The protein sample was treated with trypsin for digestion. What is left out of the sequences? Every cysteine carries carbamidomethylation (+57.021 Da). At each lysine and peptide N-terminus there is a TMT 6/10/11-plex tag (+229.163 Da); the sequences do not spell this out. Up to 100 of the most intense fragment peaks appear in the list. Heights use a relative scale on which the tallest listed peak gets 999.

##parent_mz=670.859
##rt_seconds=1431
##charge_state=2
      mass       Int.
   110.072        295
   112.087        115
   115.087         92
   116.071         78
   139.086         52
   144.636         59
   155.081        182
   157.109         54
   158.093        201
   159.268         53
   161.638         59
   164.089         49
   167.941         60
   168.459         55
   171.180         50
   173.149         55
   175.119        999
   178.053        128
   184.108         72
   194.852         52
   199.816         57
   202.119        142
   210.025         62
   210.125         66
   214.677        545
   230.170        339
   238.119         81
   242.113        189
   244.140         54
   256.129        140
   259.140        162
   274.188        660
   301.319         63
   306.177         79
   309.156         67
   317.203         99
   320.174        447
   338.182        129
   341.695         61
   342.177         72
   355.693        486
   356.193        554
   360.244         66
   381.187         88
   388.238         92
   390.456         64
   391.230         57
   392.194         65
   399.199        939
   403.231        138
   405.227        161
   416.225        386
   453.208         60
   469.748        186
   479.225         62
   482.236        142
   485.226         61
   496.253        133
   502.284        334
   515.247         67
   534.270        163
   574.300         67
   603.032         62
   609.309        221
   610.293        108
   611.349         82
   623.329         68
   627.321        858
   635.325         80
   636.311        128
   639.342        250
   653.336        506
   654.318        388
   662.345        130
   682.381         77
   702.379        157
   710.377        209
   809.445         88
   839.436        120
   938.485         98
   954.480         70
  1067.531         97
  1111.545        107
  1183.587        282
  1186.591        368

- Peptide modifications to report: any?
  Negative.

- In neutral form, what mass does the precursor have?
  1339.703 Da, where the mass equals 2 times (m/z − 1.00728).

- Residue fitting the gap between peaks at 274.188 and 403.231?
  The step is 129.043; glutamate (E) has residue mass 129.043 and matches it.

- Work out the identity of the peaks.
  y1 +R: 175.119
y2 +V: 274.188
y3 +E: 403.231
y6 +AVE: 702.379
y7 +H: 839.436
b1 +S: 317.203
b2 +A: 388.238
b3 +N: 502.284
b4 +H: 639.342
b5 +A: 710.377
b5(2+): 355.693
b6 +V: 809.445
b6(2+): 405.227
b7 +E: 938.485
b7(2+): 469.748
b8 +E: 1067.531
b8(2+): 534.270
y1-H2O: 157.109
y1-NH3: 158.093
y4-NH3: 515.247
a2: 360.244
a4: 611.349
a5: 682.381
prec-NH3(2+): 662.345
imm(H): 110.072
imm(R-NH3): 112.087
cleaved tag: 230.170

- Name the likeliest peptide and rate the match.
  SANHAVEEVR (0.99)